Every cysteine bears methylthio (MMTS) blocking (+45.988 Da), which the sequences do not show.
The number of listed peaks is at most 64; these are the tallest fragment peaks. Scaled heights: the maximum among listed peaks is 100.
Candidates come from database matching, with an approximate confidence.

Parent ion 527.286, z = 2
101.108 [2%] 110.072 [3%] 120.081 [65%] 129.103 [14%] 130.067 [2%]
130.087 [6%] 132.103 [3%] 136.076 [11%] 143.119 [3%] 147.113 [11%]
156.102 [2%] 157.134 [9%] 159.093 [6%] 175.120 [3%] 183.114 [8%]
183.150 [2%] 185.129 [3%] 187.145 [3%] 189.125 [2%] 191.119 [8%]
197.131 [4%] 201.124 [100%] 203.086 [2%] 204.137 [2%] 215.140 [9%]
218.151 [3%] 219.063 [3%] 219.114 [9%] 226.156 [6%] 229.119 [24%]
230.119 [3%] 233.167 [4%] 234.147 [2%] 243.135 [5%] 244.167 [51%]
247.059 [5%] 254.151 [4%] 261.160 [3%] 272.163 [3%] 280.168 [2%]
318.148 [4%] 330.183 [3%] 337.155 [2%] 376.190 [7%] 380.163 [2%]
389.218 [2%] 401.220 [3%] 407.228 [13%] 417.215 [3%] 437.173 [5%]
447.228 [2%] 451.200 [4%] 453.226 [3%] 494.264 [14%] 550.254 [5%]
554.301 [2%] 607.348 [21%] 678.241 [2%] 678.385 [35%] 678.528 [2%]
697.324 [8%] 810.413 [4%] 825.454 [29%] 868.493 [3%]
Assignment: DLFALSYPK, 0.99
Elemental formula: C51H76N10O14 | Calculated monoisotopic mass: 1052.5542 Da | Matched intensity: 78% | Backbone bonds with an ion: 7 of 8 | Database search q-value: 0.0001 | Protein match: Oxysterol-binding protein homolog 3 (OSH3, P38713) | Protein's organism: Saccharomyces cerevisiae | Precursor neutral mass: 1052.557 Da | Residues the ladder does not order: D1-L2
Peaks accounted for: 101.108 imm(K) | 120.081 imm(F) | 129.103 y1-H2O | 130.087 y1-NH3 | 136.076 imm(Y) | 147.113 y1 | 157.134 internal AL-CO | 185.129 internal AL | 191.119 internal FA-CO | 201.124 a2 | 219.114 internal FA | 226.156 y2-H2O | 229.119 b2 | 233.167 internal LF-CO | 244.167 y2 | 254.151 internal ALS-H2O | 261.160 internal LF | 272.163 internal ALS | 376.190 b3 | 389.218 y3-H2O | 407.228 y3 | 447.228 b4 | 494.264 y4 | 607.348 y5 | 678.385 y6 | 810.413 b7 | 825.454 y7

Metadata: The material is from Saccharomyces cerevisiae. The protease used was trypsin.